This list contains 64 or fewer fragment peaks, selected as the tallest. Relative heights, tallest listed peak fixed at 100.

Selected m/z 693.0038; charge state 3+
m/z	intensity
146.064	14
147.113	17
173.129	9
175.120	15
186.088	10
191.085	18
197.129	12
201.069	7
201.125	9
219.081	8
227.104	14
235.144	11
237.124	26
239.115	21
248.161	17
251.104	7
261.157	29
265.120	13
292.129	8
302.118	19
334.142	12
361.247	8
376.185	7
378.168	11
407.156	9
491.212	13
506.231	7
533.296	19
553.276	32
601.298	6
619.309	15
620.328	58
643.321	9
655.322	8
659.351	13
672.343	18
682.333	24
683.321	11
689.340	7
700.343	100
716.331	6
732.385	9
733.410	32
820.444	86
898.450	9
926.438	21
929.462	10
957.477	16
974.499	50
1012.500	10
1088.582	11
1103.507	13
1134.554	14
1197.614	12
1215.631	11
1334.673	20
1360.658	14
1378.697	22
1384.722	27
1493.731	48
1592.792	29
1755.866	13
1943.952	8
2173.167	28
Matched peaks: 147.11 = y(1) +K | 248.16 = y(2) +T | 361.25 = y(3) +I | 533.30 = y(5) +GD | 620.33 = y(6) +S | 733.41 = y(7) +L | 820.44 = y(8) +S | 689.34 = y(12) 2+ | 239.12 = b(2) +TH | 553.28 = b(5) +SLN | 700.34 = b(6) +F | 926.44 = b(8) +PE | 1134.55 = y(10)-NH3 | 1360.66 = y(12)-NH3 | 682.33 = b(6)-H2O | 683.32 = b(6)-NH3 | 898.45 = a(8) | 173.13 = internal SL-CO | 201.13 = internal SL | 227.10 = internal PE
Rank 1: THSLNFPEC(+57.02)K(+43.01)SLSGDITK (confidence 0.90)
Formula: C88H141N25O31S; Error: -2.4 ppm; Bond coverage: 11 of 17; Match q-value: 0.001; Protein: DNA (cytosine-5-)-methyltransferase (HWQ14_02125, A0A7H8U9X6); Residues: 40-57; Taxon: Enterobacter cloacae; Precursor neutral mass: 2075.990 Da; Order taken from the database: T1-H2, S3-N5, P7-E8, C9-K10, G14-D15

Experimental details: Material from Enterobacter cloacae was analysed. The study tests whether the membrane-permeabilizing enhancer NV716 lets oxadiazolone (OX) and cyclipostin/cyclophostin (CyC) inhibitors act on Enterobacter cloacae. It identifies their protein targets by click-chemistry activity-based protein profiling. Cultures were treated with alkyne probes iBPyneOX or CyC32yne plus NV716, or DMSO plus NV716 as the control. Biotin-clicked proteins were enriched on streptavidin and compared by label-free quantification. Recorded for this sample: strain: ATCC 23355; material: cell lysate; extract: streptavidin enrichment of click-labelled proteins. For digestion, trypsin was used. The experiment used Q Exactive Plus as its mass spectrometer. Where isotope peaks gave a fragment's charge, it was converted to its singly charged m/z.